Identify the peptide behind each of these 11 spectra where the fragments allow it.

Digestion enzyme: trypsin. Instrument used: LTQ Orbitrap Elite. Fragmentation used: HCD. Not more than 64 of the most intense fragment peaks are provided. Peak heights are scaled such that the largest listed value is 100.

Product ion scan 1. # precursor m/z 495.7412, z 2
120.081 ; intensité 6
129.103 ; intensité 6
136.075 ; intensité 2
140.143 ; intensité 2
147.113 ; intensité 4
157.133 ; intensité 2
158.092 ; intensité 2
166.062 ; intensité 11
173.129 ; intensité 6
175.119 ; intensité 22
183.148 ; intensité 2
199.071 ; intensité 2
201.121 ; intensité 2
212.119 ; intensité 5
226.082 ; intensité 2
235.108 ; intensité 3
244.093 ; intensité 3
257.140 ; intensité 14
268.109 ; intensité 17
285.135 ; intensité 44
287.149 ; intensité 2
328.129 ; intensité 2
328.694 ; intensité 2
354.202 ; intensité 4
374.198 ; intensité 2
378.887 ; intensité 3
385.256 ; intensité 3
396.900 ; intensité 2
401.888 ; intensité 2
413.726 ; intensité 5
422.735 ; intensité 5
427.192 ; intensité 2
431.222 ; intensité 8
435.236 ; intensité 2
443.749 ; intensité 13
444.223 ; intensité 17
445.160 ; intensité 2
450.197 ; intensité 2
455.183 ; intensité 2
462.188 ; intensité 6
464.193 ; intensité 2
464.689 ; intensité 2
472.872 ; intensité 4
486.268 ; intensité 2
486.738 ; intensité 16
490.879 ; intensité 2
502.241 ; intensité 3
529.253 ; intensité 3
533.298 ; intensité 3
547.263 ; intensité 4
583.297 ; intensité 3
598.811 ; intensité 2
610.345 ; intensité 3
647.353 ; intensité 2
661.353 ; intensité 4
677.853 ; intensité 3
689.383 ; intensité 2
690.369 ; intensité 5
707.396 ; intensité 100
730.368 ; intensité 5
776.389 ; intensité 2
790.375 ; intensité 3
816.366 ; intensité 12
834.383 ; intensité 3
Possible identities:
1. ENFRPGDR (confidence 55%)
Precursor neutral mass: 989.468 Da
Fragment assignments: 175.119 -> y1+ +R | 444.223 -> y4+ +PGD | 374.198 -> y6++ +FR | 431.222 -> y7++ +N | 244.093 -> b2+ +EN | 547.263 -> b4+ +FR | 816.366 -> b7+ +PGD | 158.092 -> y1-NH3+ | 427.192 -> y4-NH3+ | 583.297 -> y5-NH3+ | 730.368 -> y6-NH3+ | 226.082 -> b2-H2O+ | 529.253 -> b4-H2O+ | 486.738 -> prec-H2O++ | 120.081 -> imm. F

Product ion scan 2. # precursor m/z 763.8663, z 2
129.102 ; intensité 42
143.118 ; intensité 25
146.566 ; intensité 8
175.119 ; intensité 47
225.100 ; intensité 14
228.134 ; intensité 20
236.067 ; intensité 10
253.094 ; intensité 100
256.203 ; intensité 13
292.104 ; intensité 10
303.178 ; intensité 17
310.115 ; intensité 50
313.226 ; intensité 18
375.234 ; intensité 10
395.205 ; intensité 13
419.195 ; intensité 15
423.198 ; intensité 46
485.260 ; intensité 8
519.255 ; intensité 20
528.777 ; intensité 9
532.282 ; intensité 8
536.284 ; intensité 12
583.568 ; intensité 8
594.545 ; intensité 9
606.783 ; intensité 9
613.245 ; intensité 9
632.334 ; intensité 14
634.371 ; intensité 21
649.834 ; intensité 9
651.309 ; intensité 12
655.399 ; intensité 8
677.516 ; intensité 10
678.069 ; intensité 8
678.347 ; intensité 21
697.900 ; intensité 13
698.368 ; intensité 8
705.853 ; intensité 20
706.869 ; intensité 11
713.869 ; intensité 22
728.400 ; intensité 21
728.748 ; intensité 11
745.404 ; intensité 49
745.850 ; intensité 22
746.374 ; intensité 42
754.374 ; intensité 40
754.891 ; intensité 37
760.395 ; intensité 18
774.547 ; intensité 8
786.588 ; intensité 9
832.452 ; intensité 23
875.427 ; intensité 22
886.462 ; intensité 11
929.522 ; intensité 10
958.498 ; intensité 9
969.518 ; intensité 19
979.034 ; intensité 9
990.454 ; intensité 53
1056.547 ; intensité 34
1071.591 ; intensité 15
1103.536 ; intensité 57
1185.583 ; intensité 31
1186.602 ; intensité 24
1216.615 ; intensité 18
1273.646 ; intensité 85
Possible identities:
1. DHGLIDDQISEQR with an M+1 precursor (confidence 90%)
Explained intensity: 45% | Bond coverage: 11 of 12 | Precursor neutral mass: 1525.718 Da (M+1 peak)
Fragment assignments: 175.119 -> y1+ +R | 303.178 -> y2+ +Q | 519.255 -> y4+ +SE | 632.334 -> y5+ +I | 760.395 -> y6+ +Q | 875.427 -> y7+ +D | 990.454 -> y8+ +D | 1103.536 -> y9+ +I | 1216.615 -> y10+ +L | 1273.646 -> y11+ +G | 705.853 -> y12++ +H | 253.094 -> b2+ +DH | 310.115 -> b3+ +G | 423.198 -> b4+ +L | 536.284 -> b5+ +I | 651.309 -> b6+ +D | 292.104 -> b3-H2O+ | 225.100 -> a2+ | 395.205 -> a4+

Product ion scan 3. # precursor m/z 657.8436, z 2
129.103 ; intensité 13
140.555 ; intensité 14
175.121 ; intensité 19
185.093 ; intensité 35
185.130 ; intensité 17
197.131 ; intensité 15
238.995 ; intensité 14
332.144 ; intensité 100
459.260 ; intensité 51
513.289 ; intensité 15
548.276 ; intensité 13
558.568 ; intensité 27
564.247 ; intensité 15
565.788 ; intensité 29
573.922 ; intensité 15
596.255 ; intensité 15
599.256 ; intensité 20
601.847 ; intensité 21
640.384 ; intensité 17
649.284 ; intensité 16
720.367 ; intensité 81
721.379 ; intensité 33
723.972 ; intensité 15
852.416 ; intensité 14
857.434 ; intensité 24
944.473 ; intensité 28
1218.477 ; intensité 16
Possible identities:
1. IASVSHPEYVGR (confidence 45%)
2. LASVSHPEYVGR (confidence 45%)
These differ only by I and L, which have the same mass.
Precursor neutral mass: 1313.673 Da
Fragment assignments, assuming the first: 175.121 -> y1+ +R | 720.367 -> y6+ | 857.434 -> y7+ +H | 944.473 -> y8+ +S | 565.788 -> y10++ +SV | 185.130 -> b2+ +IA

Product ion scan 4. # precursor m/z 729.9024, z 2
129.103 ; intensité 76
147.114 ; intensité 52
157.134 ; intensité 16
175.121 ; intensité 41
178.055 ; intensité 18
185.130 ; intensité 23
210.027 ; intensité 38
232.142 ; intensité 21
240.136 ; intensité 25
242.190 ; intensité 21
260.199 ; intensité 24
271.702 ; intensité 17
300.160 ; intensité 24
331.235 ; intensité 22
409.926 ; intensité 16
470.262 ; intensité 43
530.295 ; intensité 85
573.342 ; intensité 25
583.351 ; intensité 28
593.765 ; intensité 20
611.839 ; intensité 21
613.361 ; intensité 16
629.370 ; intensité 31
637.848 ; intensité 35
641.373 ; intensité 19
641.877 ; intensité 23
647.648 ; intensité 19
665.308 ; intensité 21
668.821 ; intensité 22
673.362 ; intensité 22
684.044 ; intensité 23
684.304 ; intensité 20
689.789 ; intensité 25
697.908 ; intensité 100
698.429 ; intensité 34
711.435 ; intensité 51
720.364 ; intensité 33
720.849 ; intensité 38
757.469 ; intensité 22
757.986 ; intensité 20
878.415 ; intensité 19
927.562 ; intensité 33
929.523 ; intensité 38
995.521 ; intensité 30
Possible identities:
1. IAEM(ox)AGIKVPANTK (confidence 90%)
Explained intensity: 39% | Bond coverage: 7 of 13 | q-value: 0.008 | Precursor neutral mass: 1457.790 Da
Fragment assignments: 147.114 -> y1+ +K | 530.295 -> y5+ | 629.370 -> y6+ +V | 757.469 -> y7+ +K | 927.562 -> y9+ +GI | 637.848 -> y12++ +EM(ox)A | 673.362 -> y13++ +A | 185.130 -> b2+ +IA | 929.523 -> b9+ | 129.103 -> y1-H2O+ | 157.134 -> a2+ | 697.908 -> prec-CH4SO++

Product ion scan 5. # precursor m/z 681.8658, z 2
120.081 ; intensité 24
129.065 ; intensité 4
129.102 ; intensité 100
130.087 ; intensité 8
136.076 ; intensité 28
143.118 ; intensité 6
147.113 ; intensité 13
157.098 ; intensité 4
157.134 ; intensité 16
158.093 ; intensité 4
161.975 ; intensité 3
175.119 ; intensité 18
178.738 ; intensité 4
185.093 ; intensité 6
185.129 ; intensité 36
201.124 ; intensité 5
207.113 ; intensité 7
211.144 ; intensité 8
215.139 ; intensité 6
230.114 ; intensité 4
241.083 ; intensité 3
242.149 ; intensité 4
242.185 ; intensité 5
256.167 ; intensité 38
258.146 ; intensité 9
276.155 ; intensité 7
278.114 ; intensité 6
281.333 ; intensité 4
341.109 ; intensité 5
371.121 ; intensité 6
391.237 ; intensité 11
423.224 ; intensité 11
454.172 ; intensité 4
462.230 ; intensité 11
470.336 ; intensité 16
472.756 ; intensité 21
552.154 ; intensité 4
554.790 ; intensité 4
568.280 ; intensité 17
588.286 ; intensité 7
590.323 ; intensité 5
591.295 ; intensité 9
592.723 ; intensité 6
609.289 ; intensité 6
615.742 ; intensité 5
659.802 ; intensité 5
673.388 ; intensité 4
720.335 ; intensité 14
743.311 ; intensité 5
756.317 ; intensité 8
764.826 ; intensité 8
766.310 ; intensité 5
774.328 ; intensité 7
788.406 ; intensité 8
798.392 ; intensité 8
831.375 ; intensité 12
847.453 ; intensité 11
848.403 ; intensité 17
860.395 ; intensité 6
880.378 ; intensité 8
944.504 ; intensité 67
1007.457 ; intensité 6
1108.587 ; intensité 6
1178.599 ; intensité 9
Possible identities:
1. IAAYPSSGEINIK (confidence 90%)
Explained intensity: 48% | Bond coverage: 6 of 12 | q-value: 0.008 | Precursor neutral mass: 1361.717 Da
Fragment assignments: 147.113 -> y1+ +K | 673.388 -> y6+ | 847.453 -> y8+ +SS | 944.504 -> y9+ +P | 472.756 -> y9++ | 1178.599 -> y11+ +AY | 185.129 -> b2+ +IA | 256.167 -> b3+ +A | 129.102 -> y1-H2O+ | 130.087 -> y1-NH3+ | 242.185 -> y2-H2O+ | 157.134 -> a2+ | 136.076 -> imm. Y

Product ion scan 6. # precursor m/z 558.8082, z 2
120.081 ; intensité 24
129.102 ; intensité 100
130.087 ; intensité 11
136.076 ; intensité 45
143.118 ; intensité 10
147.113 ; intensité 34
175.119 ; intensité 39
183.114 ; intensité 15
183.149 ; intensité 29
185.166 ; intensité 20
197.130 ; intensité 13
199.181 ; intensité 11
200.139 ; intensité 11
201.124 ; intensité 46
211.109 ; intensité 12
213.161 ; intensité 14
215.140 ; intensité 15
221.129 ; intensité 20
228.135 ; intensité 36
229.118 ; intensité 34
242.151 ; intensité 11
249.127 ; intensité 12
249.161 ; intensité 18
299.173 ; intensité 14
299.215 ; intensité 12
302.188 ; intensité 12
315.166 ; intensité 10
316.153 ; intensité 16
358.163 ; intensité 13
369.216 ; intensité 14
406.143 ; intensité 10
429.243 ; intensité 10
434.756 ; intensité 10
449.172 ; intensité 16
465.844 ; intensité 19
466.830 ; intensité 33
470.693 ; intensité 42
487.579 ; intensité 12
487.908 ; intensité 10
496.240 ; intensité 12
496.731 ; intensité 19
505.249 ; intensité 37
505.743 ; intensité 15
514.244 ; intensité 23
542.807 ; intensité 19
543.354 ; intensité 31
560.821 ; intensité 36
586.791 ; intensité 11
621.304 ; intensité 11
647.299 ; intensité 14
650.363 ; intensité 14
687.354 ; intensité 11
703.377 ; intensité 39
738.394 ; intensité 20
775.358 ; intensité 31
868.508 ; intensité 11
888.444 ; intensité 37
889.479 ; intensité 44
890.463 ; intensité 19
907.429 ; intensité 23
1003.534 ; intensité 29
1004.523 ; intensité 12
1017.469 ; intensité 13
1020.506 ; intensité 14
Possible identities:
1. INSVC(cam)PSLVK (confidence 90%)
Explained intensity: 26% | Bond coverage: 6 of 9 | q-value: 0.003 | Precursor neutral mass: 1115.602 Da
Fragment assignments: 147.113 -> y1+ +K | 543.354 -> y5+ | 703.377 -> y6+ +C(cam) | 889.479 -> y8+ +SV | 1003.534 -> y9+ +N | 228.135 -> b2+ +IN | 315.166 -> b3+ +S | 129.102 -> y1-H2O+ | 130.087 -> y1-NH3+ | 211.109 -> b2-NH3+ | 200.139 -> a2+

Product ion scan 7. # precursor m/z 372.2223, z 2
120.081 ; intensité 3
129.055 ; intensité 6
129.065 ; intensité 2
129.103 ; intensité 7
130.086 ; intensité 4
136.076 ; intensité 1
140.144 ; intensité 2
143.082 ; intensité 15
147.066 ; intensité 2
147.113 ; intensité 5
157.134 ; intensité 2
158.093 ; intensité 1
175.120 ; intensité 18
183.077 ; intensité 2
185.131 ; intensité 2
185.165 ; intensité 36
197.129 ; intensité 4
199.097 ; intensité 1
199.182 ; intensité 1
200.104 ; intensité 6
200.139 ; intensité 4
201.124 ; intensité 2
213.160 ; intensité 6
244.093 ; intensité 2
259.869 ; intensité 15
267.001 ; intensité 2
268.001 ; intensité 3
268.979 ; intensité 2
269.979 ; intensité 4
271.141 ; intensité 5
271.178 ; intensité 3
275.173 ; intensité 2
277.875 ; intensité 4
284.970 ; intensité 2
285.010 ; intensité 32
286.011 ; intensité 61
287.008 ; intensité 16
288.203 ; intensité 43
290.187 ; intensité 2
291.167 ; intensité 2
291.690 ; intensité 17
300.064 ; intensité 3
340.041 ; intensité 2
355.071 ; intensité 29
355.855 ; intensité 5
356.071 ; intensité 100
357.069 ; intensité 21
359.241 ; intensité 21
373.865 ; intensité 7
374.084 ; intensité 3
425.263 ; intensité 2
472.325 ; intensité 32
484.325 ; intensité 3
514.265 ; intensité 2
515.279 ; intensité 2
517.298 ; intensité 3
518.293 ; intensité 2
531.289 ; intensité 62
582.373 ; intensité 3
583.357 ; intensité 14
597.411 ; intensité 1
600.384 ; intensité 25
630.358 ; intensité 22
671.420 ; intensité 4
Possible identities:
1. IVGADLR (confidence 65%)
Precursor neutral mass: 742.430 Da
Fragment assignments: 175.120 -> y1+ +R | 288.203 -> y2+ +L | 531.289 -> y5+ +GAD | 630.358 -> y6+ +V | 213.160 -> b2+ +IV | 158.093 -> y1-NH3+ | 271.178 -> y2-NH3+ | 514.265 -> y5-NH3+ | 185.165 -> a2+ | 244.093 -> internal GAD

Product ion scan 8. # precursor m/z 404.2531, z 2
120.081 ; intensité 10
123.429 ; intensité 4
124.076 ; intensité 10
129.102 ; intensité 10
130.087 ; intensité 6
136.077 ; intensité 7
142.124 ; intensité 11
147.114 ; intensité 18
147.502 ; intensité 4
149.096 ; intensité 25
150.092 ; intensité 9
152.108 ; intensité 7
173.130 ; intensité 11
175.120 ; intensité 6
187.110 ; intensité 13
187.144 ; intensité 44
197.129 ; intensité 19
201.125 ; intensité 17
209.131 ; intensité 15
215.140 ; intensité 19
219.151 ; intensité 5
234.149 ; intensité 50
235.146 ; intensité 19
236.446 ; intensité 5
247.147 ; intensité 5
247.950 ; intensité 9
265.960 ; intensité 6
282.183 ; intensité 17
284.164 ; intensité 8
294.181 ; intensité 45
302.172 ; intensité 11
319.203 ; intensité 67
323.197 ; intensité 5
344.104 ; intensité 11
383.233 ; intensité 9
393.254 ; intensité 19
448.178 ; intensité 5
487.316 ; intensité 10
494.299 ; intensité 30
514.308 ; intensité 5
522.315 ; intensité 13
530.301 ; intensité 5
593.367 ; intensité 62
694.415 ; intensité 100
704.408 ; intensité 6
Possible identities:
1. ITVTVFK (confidence 95%)
Explained intensity: 54% | Bond coverage: 6 of 6 | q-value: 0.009 | Precursor neutral mass: 806.492 Da
Fragment assignments: 147.114 -> y1+ +K | 294.181 -> y2+ +F | 393.254 -> y3+ +V | 494.299 -> y4+ +T | 593.367 -> y5+ +V | 694.415 -> y6+ +T | 215.140 -> b2+ +IT | 129.102 -> y1-H2O+ | 130.087 -> y1-NH3+ | 197.129 -> b2-H2O+ | 187.144 -> a2+ | 173.130 -> internal TV-CO | 201.125 -> internal TV | 219.151 -> internal VF-CO | 247.147 -> internal VF | 302.172 -> internal TVT | 120.081 -> imm. F

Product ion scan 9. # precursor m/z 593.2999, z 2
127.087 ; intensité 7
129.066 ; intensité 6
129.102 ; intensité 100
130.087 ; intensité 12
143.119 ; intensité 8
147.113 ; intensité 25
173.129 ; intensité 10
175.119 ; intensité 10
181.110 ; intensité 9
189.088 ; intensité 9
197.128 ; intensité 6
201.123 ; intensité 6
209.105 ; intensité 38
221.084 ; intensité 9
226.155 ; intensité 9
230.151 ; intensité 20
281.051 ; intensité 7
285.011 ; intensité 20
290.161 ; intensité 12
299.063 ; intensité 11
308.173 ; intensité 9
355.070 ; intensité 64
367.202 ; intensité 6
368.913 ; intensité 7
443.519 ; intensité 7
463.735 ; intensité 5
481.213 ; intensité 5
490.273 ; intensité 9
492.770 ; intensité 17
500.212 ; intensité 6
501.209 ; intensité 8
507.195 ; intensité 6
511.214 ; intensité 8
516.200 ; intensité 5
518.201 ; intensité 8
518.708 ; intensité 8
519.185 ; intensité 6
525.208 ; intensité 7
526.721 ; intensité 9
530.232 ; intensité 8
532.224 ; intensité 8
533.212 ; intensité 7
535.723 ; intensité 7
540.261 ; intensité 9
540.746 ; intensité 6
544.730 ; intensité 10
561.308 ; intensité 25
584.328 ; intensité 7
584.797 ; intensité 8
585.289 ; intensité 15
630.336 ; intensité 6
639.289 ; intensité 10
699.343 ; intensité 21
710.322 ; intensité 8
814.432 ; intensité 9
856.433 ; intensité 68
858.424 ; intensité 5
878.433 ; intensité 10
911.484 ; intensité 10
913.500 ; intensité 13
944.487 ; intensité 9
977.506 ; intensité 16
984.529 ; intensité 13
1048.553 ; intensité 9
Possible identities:
1. HAVTEASPM(ox)VK (confidence 80%)
Precursor neutral mass: 1184.585 Da
Fragment assignments: 147.113 -> y1+ +K | 490.273 -> y4+ +PM(ox)V | 878.433 -> y8+ | 977.506 -> y9+ +V | 1048.553 -> y10+ +A | 209.105 -> b2+ +HA | 308.173 -> b3+ +V | 129.102 -> y1-H2O+ | 130.087 -> y1-NH3+ | 630.336 -> y6-H2O+ | 814.432 -> y8-CH4SO+ | 913.500 -> y9-CH4SO+ | 290.161 -> b3-H2O+ | 181.110 -> a2+ | 561.308 -> prec-CH4SO++ | 584.797 -> prec-NH3++

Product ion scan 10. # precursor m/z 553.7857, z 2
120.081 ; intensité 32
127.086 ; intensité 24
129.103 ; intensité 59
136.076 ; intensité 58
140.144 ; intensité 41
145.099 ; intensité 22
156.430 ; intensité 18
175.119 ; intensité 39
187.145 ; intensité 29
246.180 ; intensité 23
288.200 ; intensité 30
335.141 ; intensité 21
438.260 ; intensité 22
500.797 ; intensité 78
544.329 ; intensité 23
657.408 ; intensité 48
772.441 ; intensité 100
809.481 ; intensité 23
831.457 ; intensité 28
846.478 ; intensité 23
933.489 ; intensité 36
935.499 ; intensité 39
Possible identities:
1. NGYDLQQLR (confidence 95%)
Explained intensity: 44% | Bond coverage: 6 of 8 | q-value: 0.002 | Precursor neutral mass: 1105.557 Da
Fragment assignments: 175.119 -> y1+ +R | 288.200 -> y2+ +L | 544.329 -> y4+ +QQ | 657.408 -> y5+ +L | 772.441 -> y6+ +D | 935.499 -> y7+ +Y | 335.141 -> b3+ +NGY | 136.076 -> imm. Y

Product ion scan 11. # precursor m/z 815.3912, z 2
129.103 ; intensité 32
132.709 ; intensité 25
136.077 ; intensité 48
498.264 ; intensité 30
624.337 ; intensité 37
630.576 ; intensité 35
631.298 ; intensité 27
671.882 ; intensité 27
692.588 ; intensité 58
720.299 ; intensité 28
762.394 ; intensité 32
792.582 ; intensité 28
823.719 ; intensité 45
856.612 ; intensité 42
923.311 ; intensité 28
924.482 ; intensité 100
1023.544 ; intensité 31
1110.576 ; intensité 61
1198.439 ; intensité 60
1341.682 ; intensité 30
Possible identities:
1. SDGPYSVSNVNYSLK (confidence 90%)
Explained intensity: 38% | Bond coverage: 4 of 14 | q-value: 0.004 | Precursor neutral mass: 1628.768 Da
Fragment assignments: 624.337 -> y5+ | 924.482 -> y8+ +SNV | 1023.544 -> y9+ +V | 1110.576 -> y10+ +S | 129.103 -> y1-H2O+ | 136.077 -> imm. Y